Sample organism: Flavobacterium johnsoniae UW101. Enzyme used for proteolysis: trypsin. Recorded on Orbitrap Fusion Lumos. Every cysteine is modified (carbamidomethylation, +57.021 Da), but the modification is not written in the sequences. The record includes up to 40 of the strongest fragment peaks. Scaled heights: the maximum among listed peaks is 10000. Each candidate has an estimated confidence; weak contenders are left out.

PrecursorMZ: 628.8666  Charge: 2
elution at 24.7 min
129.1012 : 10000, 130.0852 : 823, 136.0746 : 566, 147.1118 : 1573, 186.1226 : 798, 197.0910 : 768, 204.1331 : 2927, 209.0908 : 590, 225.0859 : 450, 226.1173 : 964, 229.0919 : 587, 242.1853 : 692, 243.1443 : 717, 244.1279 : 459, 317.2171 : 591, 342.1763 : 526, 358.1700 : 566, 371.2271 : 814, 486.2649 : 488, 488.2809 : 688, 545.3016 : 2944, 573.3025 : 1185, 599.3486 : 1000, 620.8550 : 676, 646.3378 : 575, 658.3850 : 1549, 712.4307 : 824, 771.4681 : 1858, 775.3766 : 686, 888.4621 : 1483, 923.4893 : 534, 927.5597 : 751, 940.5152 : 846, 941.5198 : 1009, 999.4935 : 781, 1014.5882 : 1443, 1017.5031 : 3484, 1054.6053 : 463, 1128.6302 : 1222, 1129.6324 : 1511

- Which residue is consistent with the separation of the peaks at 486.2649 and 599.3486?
  The two peaks differ by 113.0837; this matches leucine or isoleucine (L/I), residue mass 113.0841.

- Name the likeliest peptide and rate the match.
  KNSGVLIGGNIGK
Confidence in the match: 99%

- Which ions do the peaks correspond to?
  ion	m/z
y1-18	129.10
y6	545.30
y2	204.13
y8	771.47
y1	147.11
y7	658.39
y12 M+1	1129.63
y11	1014.59
y12	1128.63
b10 M+1	941.52
b6	599.35
b2-17	226.12
b10	940.52
b7	712.43
y1-17	130.09
y2-18	186.12
y10	927.56
b2	243.14
y5	488.28
y3	317.22
internal-GGN	229.09
internal-NSGV	358.17
b10-17	923.49
internal-IGGN	342.18
b5	486.26
internal-SGV	244.13

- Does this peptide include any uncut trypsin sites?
  1 found, after K1.